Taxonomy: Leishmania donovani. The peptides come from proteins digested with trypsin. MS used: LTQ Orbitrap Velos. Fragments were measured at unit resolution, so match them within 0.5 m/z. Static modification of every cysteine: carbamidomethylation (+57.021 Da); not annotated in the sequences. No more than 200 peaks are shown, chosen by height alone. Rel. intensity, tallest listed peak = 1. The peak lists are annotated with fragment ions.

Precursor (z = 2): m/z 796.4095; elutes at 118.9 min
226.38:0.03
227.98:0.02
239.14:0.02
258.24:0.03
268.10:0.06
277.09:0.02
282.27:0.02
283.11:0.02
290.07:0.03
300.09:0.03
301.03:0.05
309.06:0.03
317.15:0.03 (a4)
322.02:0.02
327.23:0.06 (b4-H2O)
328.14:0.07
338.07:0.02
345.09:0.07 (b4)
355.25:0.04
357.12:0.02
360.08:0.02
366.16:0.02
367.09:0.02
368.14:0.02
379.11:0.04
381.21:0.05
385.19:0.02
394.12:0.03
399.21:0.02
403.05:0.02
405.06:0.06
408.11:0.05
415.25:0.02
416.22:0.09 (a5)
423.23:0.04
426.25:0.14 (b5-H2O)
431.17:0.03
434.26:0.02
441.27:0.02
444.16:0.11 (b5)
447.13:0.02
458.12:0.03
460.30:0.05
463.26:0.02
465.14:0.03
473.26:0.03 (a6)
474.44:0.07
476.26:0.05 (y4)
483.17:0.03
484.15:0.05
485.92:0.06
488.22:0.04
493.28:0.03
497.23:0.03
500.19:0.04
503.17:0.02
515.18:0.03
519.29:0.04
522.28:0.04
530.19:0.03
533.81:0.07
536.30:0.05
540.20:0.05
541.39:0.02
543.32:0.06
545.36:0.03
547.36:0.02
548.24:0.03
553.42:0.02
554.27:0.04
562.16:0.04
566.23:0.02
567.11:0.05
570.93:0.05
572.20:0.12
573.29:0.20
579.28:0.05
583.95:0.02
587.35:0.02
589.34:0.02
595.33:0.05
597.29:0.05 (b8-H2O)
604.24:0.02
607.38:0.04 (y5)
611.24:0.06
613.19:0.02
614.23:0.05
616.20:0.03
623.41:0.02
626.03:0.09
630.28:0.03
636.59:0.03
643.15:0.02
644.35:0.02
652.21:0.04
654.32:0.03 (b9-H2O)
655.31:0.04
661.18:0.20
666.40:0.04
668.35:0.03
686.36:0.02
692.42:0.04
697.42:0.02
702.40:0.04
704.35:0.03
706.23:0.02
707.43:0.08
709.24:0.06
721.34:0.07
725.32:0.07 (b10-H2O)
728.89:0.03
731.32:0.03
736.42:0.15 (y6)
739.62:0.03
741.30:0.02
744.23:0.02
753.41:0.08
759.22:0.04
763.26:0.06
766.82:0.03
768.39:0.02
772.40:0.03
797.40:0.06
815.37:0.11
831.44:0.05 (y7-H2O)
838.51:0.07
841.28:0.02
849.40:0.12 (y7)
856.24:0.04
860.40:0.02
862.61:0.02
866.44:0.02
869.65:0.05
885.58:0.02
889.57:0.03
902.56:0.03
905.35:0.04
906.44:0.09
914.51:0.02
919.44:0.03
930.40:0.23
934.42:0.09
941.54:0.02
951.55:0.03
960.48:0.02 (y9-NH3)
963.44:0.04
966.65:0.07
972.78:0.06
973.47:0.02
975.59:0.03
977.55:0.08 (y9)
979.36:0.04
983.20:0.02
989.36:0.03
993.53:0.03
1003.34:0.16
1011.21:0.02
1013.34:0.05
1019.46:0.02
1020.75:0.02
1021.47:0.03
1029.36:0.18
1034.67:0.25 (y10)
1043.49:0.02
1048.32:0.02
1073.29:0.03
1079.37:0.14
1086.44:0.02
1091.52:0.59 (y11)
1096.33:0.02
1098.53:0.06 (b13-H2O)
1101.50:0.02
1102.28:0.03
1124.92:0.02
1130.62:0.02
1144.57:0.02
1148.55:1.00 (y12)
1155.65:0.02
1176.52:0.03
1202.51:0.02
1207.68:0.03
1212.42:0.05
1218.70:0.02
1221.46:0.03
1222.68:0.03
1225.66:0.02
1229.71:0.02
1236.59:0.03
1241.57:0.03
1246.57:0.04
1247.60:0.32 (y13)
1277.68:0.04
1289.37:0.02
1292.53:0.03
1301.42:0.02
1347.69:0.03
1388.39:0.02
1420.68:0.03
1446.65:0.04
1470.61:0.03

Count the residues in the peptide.
17 residues in total.

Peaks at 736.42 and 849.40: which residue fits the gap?
A difference of 112.98 is observed; it matches leucine or isoleucine (L/I), residue mass 113.08.

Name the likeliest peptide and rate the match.
TGSVVGGGGAIEMELSK
Probability: 99%
Next best: n/a